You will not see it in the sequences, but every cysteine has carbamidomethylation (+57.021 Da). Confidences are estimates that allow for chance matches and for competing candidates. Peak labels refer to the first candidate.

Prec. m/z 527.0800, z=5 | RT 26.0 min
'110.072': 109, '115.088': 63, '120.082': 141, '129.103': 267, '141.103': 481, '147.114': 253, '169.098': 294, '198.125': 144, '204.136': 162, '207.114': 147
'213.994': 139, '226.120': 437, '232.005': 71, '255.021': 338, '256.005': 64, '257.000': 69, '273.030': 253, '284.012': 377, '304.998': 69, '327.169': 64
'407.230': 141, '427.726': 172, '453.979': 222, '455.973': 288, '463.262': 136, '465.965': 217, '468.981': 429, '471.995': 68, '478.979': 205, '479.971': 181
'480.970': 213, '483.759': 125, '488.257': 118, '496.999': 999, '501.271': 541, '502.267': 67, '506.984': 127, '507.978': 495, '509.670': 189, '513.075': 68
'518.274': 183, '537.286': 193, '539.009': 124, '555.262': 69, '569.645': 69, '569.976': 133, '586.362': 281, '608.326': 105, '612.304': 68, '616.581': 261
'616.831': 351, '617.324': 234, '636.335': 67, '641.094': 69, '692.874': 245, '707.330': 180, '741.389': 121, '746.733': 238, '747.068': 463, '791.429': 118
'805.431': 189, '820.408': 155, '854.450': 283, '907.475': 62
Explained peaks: 147.114 (y1 +K), 204.136 (y2 +G), 501.271 (y5 +PAE), 854.450 (y8 +PQQ), 427.726 (y8(2+)), 617.324 (y11(2+) +EHL), 746.733 (y20(3+)), 169.098 (b2 +AP), 129.103 (y1-18), 612.304 (y6-17), 141.103 (a2), 110.072 (Imm-H), 747.068 (y20(3+) M+1)
Possible peptides:
1. APPQPQHEGLKSKEHLPQQPAEGK	90%
Chemical formula: C115H183N35O36
Monoisotopic mass: 2630.3565 Da
Mass error: +2.7 ppm
Cleavages seen: 7 of 23
Precursor neutral mass: 2630.364 Da
Order taken from the database: A1-P2, P3-Q4, P5-K13, E14-L16, P17-Q19, P20-E22

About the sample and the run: Sampled organism(s): Homo sapiens. Digestion was done with trypsin. Ions fragmented via HCD.